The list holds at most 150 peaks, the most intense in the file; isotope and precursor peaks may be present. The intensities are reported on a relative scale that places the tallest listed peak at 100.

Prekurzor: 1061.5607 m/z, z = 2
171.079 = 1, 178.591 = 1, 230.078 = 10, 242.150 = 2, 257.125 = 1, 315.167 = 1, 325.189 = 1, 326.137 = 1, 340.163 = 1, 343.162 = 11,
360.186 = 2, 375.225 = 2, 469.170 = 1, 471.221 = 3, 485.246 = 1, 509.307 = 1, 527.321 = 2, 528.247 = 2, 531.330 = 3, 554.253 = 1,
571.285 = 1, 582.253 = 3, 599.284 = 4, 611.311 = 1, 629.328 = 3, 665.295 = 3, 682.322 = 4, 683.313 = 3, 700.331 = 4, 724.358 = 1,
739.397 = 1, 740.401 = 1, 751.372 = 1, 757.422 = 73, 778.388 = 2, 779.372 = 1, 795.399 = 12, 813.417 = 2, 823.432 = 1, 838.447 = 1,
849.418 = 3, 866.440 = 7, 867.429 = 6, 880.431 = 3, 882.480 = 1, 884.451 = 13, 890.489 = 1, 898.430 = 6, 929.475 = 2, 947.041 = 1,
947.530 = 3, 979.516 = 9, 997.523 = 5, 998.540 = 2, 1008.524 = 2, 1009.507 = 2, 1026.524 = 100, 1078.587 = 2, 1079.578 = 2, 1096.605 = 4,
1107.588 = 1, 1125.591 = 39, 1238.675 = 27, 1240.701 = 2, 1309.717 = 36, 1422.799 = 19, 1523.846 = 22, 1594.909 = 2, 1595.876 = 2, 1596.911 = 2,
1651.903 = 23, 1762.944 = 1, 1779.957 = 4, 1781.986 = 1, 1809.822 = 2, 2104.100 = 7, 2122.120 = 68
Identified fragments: y3 = 375.23, y4 = 531.33, y6 = 757.42, y8 = 929.48, y9 = 1026.52, y10 = 1125.59, y11 = 1238.68, y12 = 1309.72, y13 = 1422.80, y14 = 1523.85, y16 = 1651.90, y17 = 1779.96, y17 2+ = 890.49, y18 2+ = 947.04, b2 = 230.08, b3 = 343.16, b4 = 471.22, b5 = 528.25, b6 = 599.28, b7 = 700.33, b8 = 813.42, b9 = 884.45, b10 = 997.52, b11 = 1096.61, y6-NH3 = 740.40, y9-H2O = 1008.52, y9-NH3 = 1009.51, y10-H2O = 1107.59, y17-NH3 = 1762.94, b3-NH3 = 326.14, b6-NH3 = 582.25, b7-H2O = 682.32, b8-H2O = 795.40, b9-H2O = 866.44, b9-NH3 = 867.43, b10-H2O = 979.52, b11-H2O = 1078.59, a3 = 315.17, a6 = 571.29, precursor = 2122.12, int. LQ = 242.15, int. QGA = 257.13
Best hit: NDLQGATLAIVPGDPERVEK
P(correct): 99%
Modifications: none | Mass error: +0.1 ppm | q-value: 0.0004

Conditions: The sample analysed here came from Enterobacter cloacae. Cells treated overnight with probe plus NV716 were bead-lysed, clicked to desthiobiotin-PEG3-azide and enriched on streptavidin. Proteins ran briefly into a NuPAGE gel and were trypsin digested. LC-MS/MS ran on a Q Exactive Plus with HCD, label-free quantification. Experimental condition: strain: ATCC 23355; material: cell lysate; extract: streptavidin enrichment of click-labelled proteins. The protein sample was treated with trypsin for digestion. Data acquired on Q Exactive Plus. The software merged each recognised isotope cluster into one peak at charge 1.